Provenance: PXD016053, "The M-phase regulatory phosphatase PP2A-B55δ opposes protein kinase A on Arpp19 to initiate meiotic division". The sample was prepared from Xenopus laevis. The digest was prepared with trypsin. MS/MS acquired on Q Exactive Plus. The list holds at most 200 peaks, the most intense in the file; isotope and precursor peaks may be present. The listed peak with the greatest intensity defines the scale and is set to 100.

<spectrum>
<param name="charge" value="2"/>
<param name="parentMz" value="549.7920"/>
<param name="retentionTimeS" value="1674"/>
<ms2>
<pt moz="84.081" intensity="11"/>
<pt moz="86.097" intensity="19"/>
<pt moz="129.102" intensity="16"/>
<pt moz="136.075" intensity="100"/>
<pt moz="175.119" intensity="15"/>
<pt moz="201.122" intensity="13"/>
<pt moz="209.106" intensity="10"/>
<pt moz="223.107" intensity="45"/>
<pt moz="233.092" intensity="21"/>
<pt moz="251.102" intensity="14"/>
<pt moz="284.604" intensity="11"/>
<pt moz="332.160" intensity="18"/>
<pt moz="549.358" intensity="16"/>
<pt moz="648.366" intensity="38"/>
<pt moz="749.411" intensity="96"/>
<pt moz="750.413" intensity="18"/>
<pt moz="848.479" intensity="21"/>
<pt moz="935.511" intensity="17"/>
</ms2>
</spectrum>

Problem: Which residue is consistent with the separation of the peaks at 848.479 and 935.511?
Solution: A residue mass of 87.032, that of serine (S), matches the observed gap of 87.032.

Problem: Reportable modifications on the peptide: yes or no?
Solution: No modifications to list.

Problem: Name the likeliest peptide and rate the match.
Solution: YSVTTTLSAR
Confidence: 99%

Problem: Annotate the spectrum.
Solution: Imm-L/I (86.097); Imm-Y (136.075); y1 (175.119); int. VT (201.122); a2 (223.107); b2-H2O (233.092); b2 (251.102); b3-H2O (332.160); y6 (648.366); y7 (749.411); y7 M+1 (750.413); y8 (848.479); y9 (935.511)

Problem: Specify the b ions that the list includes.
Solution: b2.